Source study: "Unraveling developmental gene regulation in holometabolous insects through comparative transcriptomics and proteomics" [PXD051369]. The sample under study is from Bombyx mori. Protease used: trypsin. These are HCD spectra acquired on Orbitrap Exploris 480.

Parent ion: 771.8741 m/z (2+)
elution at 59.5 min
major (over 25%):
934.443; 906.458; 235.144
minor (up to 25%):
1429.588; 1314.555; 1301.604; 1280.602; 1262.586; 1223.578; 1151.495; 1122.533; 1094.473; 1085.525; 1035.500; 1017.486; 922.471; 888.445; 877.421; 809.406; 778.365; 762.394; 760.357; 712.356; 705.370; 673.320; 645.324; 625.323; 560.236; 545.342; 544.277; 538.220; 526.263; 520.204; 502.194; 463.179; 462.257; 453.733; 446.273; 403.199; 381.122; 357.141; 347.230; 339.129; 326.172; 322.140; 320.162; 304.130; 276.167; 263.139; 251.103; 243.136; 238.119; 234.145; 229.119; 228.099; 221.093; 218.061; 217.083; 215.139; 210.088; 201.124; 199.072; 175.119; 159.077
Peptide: VYGTSEPPSYDLSK
Conf.: 75%
Could also be: none in contention
Precursor neutral mass: 1541.734 Da
Peaks accounted for:
159.077,internal GT
199.072,internal SE-H2O
201.124,internal LS
217.083,internal SE
221.093,internal YG
229.119,internal DL
234.145,y2
235.144,a2
251.103,internal SY
263.139,b2
304.130,internal YGT-H2O
320.162,b3
322.140,internal YGT
347.230,y3
403.199,b4-H2O
453.733,y8²⁺
462.257,y4
560.236,internal PPSYD
625.323,y5
673.320,internal PPSYDL
712.356,y6
809.406,y7
888.445,y8-H2O
906.458,y8
1017.486,y9-H2O
1035.500,y9
1122.533,y10
1223.578,y11
1262.586,y12-H2O
1280.602,y12